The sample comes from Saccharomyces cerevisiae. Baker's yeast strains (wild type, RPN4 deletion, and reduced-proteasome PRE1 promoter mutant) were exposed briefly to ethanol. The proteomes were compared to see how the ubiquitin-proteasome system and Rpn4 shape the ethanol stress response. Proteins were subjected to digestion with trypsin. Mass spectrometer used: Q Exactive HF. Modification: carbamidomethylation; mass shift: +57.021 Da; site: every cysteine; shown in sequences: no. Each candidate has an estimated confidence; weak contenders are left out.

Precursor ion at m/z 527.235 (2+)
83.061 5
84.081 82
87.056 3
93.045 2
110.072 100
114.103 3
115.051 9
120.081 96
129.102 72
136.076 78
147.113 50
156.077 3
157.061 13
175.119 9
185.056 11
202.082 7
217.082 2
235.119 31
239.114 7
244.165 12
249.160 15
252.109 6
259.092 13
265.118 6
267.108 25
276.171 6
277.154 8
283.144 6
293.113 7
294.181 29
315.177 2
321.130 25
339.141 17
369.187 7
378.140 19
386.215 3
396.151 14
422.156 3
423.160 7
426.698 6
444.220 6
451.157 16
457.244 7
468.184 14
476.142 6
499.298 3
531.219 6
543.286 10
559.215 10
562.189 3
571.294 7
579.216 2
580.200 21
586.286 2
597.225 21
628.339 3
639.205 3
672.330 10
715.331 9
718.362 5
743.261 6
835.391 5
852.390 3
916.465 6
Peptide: SNHEEYFK
Probability correct: 99%
PTMs: none | Monoisotopic mass: 1052.4563 Da | Matched intensity: 80% | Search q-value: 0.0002 | From protein: Valine--tRNA ligase, mitochondrial (VAS1, P07806) | Location: 976-983 | Species: Saccharomyces cerevisiae | Termini: one end was not made by the enzyme | Stretches of unproven order: S1-N2
Matched peaks:
83.061 5 ?
84.081 82 imm(K-NH3)
87.056 3 imm(N)
93.045 2 ?
110.072 100 imm(H)
114.103 3 ?
115.051 9 ?
120.081 96 imm(F)
129.102 72 y1-H2O
136.076 78 imm(Y)
147.113 50 y1
156.077 3 ?
157.061 13 ?
175.119 9 ?
185.056 11 b2-NH3
202.082 7 b2
217.082 2 ?
235.119 31 ?
239.114 7 int(HE-CO)
244.165 12 ?
249.160 15 ?
252.109 6 int(NH)
259.092 13 int(EE)
265.118 6 int(EY-CO)
267.108 25 int(HE)
276.171 6 y2-H2O
277.154 8 y2-NH3
283.144 6 ?
293.113 7 int(EY)
294.181 29 y2
315.177 2 ?
321.130 25 b3-H2O
339.141 17 b3
369.187 7 ?
378.140 19 int(HEE-H2O)
386.215 3 ?
396.151 14 int(HEE)
422.156 3 int(EEY)
423.160 7 ?
426.698 6 y6^2
444.220 6 ?
451.157 16 b4-NH3
457.244 7 y3
468.184 14 b4
476.142 6 ?
499.298 3 ?
531.219 6 ?
543.286 10 ?
559.215 10 int(HEEY)
562.189 3 ?
571.294 7 ?
579.216 2 b5-H2O
580.200 21 b5-NH3
586.286 2 y4
597.225 21 b5
628.339 3 ?
639.205 3 ?
672.330 10 ?
715.331 9 y5
718.362 5 ?
743.261 6 b6-NH3
835.391 5 ?
852.390 3 y6
916.465 6 ?